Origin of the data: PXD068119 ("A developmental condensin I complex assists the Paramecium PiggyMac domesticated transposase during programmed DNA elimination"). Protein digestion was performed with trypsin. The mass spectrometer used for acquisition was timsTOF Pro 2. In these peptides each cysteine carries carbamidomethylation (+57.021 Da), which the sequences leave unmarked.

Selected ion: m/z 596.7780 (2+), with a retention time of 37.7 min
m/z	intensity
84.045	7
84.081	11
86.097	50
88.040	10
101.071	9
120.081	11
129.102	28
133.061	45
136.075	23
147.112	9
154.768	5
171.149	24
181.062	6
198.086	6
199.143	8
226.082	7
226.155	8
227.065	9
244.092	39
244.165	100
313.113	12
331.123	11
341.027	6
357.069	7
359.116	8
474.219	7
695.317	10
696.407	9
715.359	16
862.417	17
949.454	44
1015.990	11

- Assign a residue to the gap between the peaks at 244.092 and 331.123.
  Gap 87.031: serine (S), residue mass 87.032.

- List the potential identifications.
  DQSFLQDDPK
ID confidence: 99%

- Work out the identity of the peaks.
  244.165: y2, 86.097: imm. L/I, 949.454: y8, 244.092: b2, 129.102: y1-H2O, 862.417: y7, 715.359: y6, 313.113: b3-H2O, 120.081: imm. F, 84.081: imm. K-NH3, 331.123: b3, 88.040: a1, 227.065: b2-NH3, 101.071: imm. Q, 147.112: y1, 359.116: QDD internal, 226.155: y2-H2O, 474.219: y4, 84.045: imm. Q-NH3, 226.082: b2-H2O

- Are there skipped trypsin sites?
  There are none.

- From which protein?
  Uncharacterized protein (GSPATT00011501001, A0CYN3), residues 33 to 42.